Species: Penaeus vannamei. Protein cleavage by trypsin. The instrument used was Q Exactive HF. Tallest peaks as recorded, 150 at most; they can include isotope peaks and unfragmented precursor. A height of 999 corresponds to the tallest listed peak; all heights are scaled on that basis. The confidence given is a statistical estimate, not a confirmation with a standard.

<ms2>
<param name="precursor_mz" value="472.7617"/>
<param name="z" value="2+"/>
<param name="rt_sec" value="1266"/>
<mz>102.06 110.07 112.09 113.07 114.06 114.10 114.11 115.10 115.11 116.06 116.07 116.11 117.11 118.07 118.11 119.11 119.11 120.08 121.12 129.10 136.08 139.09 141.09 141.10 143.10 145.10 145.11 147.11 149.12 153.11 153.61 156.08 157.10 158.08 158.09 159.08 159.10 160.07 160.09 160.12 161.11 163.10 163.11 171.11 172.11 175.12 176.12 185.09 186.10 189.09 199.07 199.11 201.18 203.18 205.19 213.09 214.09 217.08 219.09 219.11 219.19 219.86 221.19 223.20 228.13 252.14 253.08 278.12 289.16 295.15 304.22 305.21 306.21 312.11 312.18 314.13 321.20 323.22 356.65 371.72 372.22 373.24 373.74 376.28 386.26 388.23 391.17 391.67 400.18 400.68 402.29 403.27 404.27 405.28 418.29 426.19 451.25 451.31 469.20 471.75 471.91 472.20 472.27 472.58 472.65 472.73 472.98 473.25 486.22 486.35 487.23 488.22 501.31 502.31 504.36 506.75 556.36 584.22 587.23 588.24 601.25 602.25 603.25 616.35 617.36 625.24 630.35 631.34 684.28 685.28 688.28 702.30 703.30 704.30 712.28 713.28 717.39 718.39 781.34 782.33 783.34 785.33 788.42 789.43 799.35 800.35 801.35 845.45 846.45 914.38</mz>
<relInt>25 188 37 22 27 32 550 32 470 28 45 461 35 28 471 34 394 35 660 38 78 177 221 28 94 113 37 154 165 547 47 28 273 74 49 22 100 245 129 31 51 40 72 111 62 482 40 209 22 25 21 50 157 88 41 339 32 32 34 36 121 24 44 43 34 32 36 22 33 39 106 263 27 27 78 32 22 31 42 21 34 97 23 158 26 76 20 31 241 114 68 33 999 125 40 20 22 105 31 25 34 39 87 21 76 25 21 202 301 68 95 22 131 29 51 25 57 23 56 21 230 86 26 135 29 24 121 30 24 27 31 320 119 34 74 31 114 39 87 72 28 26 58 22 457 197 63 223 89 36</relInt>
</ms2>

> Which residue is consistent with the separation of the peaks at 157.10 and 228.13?
The interval measures 71.03 and matches alanine (A), residue mass 71.04.

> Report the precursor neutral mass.
Subtract 1.00728 from the m/z and multiply the result by 2: 943.509 Da.

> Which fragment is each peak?
102.06 -> imm. E | 112.09 -> imm. R-NH3 | 114.10 -> reporter | 114.11 -> reporter | 115.11 -> reporter | 116.11 -> reporter | 117.11 -> reporter | 118.11 -> reporter | 119.11 -> reporter | 119.11 -> reporter | 121.12 -> reporter | 129.10 -> a2 | 139.09 -> b2-H2O | 157.10 -> b2 | 158.09 -> y1-NH3 | 175.12 -> y1 | 176.12 -> y1+i | 228.13 -> b3 | 289.16 -> y2 | 388.23 -> y3 | 501.31 -> y4 | 502.31 -> y4+i | 717.39 -> y6 | 718.39 -> y6+i | 788.42 -> y7 | 789.43 -> y7+i | 845.45 -> y8 | 846.45 -> y8+i

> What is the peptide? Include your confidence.
1. VGASEIVNR: 0.99

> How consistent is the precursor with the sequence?
Error +0.2 ppm vs. calculated m/z 472.7616.

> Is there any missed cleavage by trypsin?
None present.

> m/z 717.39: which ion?
m/z 717.39 represents y6, namely the last 6 residues (SEIVNR), charge 1+.